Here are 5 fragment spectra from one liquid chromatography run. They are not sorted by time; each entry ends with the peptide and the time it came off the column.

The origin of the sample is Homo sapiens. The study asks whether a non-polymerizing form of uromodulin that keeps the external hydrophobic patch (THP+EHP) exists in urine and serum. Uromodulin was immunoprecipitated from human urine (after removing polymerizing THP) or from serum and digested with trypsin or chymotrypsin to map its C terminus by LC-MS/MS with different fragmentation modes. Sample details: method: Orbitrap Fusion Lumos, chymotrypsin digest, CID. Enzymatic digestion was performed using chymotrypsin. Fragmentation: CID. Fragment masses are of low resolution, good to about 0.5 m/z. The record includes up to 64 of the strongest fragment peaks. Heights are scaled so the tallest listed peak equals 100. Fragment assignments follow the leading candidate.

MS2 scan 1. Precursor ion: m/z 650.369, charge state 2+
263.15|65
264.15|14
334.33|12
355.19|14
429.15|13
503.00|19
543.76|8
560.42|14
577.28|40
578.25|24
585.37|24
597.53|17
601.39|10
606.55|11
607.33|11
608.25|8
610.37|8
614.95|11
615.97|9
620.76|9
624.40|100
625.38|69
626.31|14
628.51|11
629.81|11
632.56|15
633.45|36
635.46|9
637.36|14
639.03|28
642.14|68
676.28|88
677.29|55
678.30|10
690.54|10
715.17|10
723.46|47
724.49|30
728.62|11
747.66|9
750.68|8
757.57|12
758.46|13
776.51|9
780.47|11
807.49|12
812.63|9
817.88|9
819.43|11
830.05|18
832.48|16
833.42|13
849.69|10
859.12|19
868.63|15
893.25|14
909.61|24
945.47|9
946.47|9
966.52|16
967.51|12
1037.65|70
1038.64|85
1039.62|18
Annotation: 263.15 -> y2 +PF; 577.28 -> y5 +NEA; 676.28 -> y6 +V; 832.48 -> y8 +GV; 945.47 -> y9 +I; 355.19 -> b3 +ILQ; 624.40 -> b6 +IGV; 723.46 -> b7 +V; 966.52 -> b9 +NE; 1037.65 -> b10 +A; 819.43 -> b8-H2O; 967.51 -> b9 iso1
First choice: ILQIGVVNEAPF
Estimated confidence: 99%
Close rivals: nothing close
RT: 129.2 min

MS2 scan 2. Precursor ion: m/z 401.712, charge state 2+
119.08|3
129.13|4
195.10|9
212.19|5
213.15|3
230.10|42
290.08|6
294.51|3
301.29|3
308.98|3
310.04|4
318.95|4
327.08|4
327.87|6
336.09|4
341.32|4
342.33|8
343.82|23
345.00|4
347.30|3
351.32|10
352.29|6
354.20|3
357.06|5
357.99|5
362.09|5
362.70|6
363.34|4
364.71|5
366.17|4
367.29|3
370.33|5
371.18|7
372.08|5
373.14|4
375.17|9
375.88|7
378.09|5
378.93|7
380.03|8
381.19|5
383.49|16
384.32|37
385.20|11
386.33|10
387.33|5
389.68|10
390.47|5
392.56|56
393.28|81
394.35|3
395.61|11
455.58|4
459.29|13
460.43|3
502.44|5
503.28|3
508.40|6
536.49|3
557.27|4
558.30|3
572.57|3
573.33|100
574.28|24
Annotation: 459.29 -> y5; 573.33 -> y6 +N; 351.32 -> y7++ +Q; 230.10 -> b2 +TQ; 557.27 -> b5 +NGR; 212.19 -> b2-H2O; 392.56 -> p-H2O++; 460.43 -> y5 iso1; 574.28 -> y6 iso1
First choice: TQNGRGGL
Estimated confidence: 99%
Close rivals: nothing close
RT: 4.7 min

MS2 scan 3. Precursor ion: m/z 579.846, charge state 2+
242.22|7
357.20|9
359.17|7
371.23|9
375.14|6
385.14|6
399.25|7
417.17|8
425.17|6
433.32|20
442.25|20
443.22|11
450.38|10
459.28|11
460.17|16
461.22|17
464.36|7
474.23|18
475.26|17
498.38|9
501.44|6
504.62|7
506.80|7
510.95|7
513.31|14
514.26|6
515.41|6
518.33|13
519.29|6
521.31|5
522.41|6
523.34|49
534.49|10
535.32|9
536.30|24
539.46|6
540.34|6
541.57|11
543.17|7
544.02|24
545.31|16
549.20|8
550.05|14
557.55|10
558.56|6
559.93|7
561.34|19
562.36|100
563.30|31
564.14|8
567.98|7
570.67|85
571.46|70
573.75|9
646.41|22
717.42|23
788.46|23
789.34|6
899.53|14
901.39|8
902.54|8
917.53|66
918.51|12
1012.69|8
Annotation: 461.22 -> y4; 646.41 -> y6 +GK; 717.42 -> y7 +A; 359.17 -> y7++; 788.46 -> y8 +A; 917.53 -> y9 +E; 459.28 -> y9++; 523.34 -> y10++ +K; 371.23 -> b3 +IKE; 442.25 -> b4 +A; 513.31 -> b5 +A; 899.53 -> b9; 1012.69 -> b10 +L; 357.20 -> y3-NH3; 425.17 -> b4-NH3; 450.38 -> b9++ or y9-H2O++; 570.67 -> p-H2O++; 514.26 -> b5 iso1; 789.34 -> y8 iso1; 918.51 -> y9 iso1
First choice: IKEAAGKSNLK
Estimated confidence: 99%
Close rivals: nothing close
RT: 7.0 min

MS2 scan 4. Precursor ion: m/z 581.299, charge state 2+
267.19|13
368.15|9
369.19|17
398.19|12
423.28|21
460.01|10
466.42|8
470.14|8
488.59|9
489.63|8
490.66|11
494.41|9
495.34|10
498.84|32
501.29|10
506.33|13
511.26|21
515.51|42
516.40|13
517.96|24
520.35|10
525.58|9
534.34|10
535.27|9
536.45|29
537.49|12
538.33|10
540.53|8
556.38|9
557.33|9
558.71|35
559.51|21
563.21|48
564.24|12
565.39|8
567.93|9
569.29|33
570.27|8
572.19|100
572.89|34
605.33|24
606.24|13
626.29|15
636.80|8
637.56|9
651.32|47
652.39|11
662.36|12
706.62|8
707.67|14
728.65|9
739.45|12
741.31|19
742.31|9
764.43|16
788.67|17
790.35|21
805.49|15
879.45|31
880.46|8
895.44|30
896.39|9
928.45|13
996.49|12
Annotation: 267.19 -> y2 +TF; 423.28 -> y3 +R; 536.45 -> y4 +L; 651.32 -> y5 +D; 764.43 -> y6 +L; 879.45 -> y7 +D; 398.19 -> b4; 511.26 -> b5 +L; 626.29 -> b6 +D; 739.45 -> b7 +L; 895.44 -> b8 +R; 996.49 -> b9 +T; 498.84 -> b9++; 572.19 -> p-H2O++; 537.49 -> y4 iso1; 652.39 -> y5 iso1; 880.46 -> y7 iso1; 896.39 -> b8 iso1
First choice: GPQDLDLRTF
Estimated confidence: 99%
Close rivals: nothing close
RT: 70.5 min

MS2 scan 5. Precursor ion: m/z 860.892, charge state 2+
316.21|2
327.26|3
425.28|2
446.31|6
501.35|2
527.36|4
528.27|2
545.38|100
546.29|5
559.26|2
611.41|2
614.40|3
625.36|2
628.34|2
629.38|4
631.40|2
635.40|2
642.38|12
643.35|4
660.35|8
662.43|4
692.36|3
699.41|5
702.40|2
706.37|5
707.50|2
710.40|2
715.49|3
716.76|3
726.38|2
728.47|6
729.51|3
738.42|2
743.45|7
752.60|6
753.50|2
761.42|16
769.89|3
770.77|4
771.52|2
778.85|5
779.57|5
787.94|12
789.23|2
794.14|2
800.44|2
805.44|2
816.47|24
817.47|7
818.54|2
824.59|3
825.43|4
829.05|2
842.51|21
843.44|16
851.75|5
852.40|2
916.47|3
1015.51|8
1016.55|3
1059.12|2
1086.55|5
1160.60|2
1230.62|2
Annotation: 635.40 -> y7; 706.37 -> y8 +A; 805.44 -> y9 +V; 916.47 -> b9; 1015.51 -> b10 +V; 1086.55 -> b11 +A; 1230.62 -> b13 +GS; 787.94 -> b17++; 699.41 -> b7-NH3; 707.50 -> y8 iso1; 1016.55 -> b10 iso1
First choice: C(+57.02)GMGGPRTVVAGSSDAAQ
Estimated confidence: 99%
Close rivals: nothing close
RT: 29.1 min